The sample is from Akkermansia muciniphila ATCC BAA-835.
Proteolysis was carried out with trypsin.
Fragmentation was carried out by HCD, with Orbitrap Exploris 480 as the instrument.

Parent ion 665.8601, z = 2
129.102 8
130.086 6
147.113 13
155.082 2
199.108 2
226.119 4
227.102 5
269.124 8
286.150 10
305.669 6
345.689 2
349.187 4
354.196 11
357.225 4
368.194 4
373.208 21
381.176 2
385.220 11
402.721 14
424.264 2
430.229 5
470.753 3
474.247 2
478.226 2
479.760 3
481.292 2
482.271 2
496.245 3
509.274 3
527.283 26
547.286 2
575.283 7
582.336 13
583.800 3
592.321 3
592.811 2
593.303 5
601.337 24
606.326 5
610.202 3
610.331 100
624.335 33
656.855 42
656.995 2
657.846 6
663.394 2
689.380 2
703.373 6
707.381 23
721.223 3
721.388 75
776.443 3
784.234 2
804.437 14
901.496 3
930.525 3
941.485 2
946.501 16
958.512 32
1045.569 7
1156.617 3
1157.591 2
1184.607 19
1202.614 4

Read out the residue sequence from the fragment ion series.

The neutral mass calculated from the precursor m/z 665.8601 and charge 2+ is 1329.706 Da.

y ions in order from the C-terminus, measured from water plus a proton (19.018):
y1 147.113: +128.095 = K
y3 373.208: +226.095 = a gap that could be E + P
y4 430.229: +57.021 = G
y5 527.283: +97.054 = P
y6 624.335: +97.052 = P
y7 721.388: +97.053 = P
y9 946.501: +225.113 = a gap that could be P + Q
y10 1045.569: +99.068 = V
Spacing between the final y ion and MH+: 285.14 = a gap that could be E + R, or V + W

We read the b series from the N-terminus, starting from a proton (1.007):
b2 286.150: +285.143 = a gap that could be E + R, or V + W
b3 385.220: +99.070 = V
b4 482.271: +97.051 = P
b5 610.331: +128.060 = Q
b6 707.381: +97.050 = P
b7 804.437: +97.056 = P
b8 901.496: +97.059 = P
b9 958.512: +57.016 = G
b11 1184.607: +226.095 = a gap that could be E + P
From the last b ion to the whole peptide (MH+ - H2O): 128.10 = K

Result: (285.143 Da)VPQPPPG(226.095 Da)K, incomplete where a mass is shown.

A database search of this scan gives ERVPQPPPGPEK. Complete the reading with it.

285.143 = ER (calculated 285.144)
226.095 = PE (calculated 226.095)
Its calculated mass is 1329.704 Da, and the precursor gives 1329.706.

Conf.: very high, 99%
Peaks accounted for:
147.11 y1
373.21 y3
430.23 y4
527.28 y5
624.34 y6
721.39 y7
946.50 y9
1045.57 y10
601.34 y11++
286.15 b2
385.22 b3
482.27 b4
610.33 b5
707.38 b6
354.20 b6++
804.44 b7
402.72 b7++
901.50 b8
958.51 b9
479.76 b9++
1184.61 b11
592.81 b11++
129.10 y1-H2O
130.09 y1-NH3
509.27 y5-H2O
606.33 y6-H2O
703.37 y7-H2O
269.12 b2-NH3
368.19 b3-NH3
592.32 b5-H2O
593.30 b5-NH3
689.38 b6-H2O
941.49 b9-NH3
470.75 b9-H2O++
583.80 b11-H2O++
357.23 a3
582.34 a5
776.44 a7
1156.62 a11
656.86 parent-H2O++
155.08 internal-PG
199.11 internal-PE-CO
226.12 internal-PQ
227.10 internal-PE
349.19 internal-PPPG
381.18 internal-PGPE
481.29 internal-RVPQ
575.28 internal-PPPGPE